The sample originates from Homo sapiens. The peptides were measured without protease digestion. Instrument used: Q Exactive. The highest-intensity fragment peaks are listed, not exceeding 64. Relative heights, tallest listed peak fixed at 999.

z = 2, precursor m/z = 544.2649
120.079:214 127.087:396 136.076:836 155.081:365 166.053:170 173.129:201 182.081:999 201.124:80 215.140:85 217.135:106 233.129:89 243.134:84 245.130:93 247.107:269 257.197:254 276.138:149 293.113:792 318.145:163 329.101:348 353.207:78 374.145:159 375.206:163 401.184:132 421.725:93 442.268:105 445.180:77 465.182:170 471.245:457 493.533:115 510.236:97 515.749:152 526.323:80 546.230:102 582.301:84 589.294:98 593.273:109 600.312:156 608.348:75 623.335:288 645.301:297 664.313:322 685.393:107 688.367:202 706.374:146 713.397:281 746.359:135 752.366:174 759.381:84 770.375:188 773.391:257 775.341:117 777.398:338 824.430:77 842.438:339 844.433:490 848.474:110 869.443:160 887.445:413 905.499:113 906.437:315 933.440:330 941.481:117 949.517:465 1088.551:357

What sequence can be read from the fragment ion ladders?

The neutral mass is 1086.515 Da for the 2+ precursor at m/z 544.2649.

The y ions, taken from the C-terminus, build up from water plus a proton (19.018):
y1 182.081: +163.063 = Y
y(n) 623.335: +441.254 = residues not identified by this step
y(n) 770.375: +147.040 = M(+15.99)
y(n) 933.440: +163.065 = Y
MH+ minus the last y ion: 154.08 = perhaps G + P (order unknown)

b ladder, starting at 1.007 for a proton, read from the N-terminus:
b2 155.081: +154.074 = perhaps G + P (order unknown)
b3 318.145: +163.064 = Y
b4 465.182: +147.037 = M(+15.99)
b5 593.273: +128.091 = K
b6 664.313: +71.040 = A
b7 777.398: +113.085 = L/I
b8 906.437: +129.039 = E
Step from the last b ion to MH+ less water: 163.07 = Y

Sequence with mass gaps: (154.074 Da)YM(+15.99)KALEY. Mass does not tell L from I, so L stands for either.

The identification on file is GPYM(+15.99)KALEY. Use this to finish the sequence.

GP accounts for the 154.074 gap (calc. 154.074).
Total: 1086.506 Da calculated, 1086.515 Da from the precursor.

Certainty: high, 99%
Annotated peaks: 127.087 -> a2, 136.076 -> Imm-Y, 155.081 -> b2, 182.081 -> y1, 215.140 -> int LE-CO, 243.134 -> int LE, 276.138 -> int M(+15.99)K, 293.113 -> y2-H2O, 318.145 -> b3, 401.184 -> b4-CH4SO, 442.268 -> int KALE, 465.182 -> b4, 510.236 -> int YM(+15.99)KA, 515.749 -> y8^2+, 593.273 -> b5, 600.312 -> b6-CH4SO, 623.335 -> y5, 664.313 -> b6, 706.374 -> y6-CH4SO, 713.397 -> b7-CH4SO, 752.366 -> y6-H2O, 759.381 -> b7-H2O, 770.375 -> y6, 777.398 -> b7, 842.438 -> b8-CH4SO, 869.443 -> y7-CH4SO, 906.437 -> b8, 933.440 -> y7